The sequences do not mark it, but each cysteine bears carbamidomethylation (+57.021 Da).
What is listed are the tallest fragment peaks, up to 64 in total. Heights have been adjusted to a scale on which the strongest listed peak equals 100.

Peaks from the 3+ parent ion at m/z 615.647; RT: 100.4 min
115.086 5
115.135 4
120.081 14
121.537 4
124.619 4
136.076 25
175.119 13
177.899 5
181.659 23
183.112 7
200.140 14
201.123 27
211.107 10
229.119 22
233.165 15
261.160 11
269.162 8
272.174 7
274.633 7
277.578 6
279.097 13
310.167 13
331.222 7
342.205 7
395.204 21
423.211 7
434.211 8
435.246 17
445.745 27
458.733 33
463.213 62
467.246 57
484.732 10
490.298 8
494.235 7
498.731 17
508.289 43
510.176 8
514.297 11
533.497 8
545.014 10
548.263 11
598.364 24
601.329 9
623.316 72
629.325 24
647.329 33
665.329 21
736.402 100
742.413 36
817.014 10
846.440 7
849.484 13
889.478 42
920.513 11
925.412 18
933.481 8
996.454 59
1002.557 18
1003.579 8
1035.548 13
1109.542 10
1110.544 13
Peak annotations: Imm-Y 136.076, y1 175.119, internal LD-CO 201.123, internal LD 229.119, b5^2+ 274.633, internal YD 279.097, internal ILD 342.205, y3 395.204, b4 434.211, b8^2+ 463.213, b9^2+ 498.731, y4 508.289, b5 548.263, y5 623.316, b6 647.329, y6 736.402, y7 849.484, y8 920.513, b8 925.412, b9 996.454, y9 1035.548, b10 1109.542, b10 13C 1110.544
Top candidate: PAHQNVYDAILDLYGR (very high)
PTMs: none | Elemental formula: C83H125N23O25 | Monoisotopic mass: 1843.9217 Da | Matched intensity: 52% | Bond coverage: 11 of 15 | Species: Mycobacterium tuberculosis | Measured neutral mass: 1843.919 Da | Residues whose order the peaks leave open: P1-Q4, Y14-G15

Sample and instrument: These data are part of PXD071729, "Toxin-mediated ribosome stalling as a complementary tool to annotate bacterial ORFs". Taxon: Mycobacterium tuberculosis H37Rv. Protease for the digest: trypsin. Data were collected on Orbitrap Eclipse.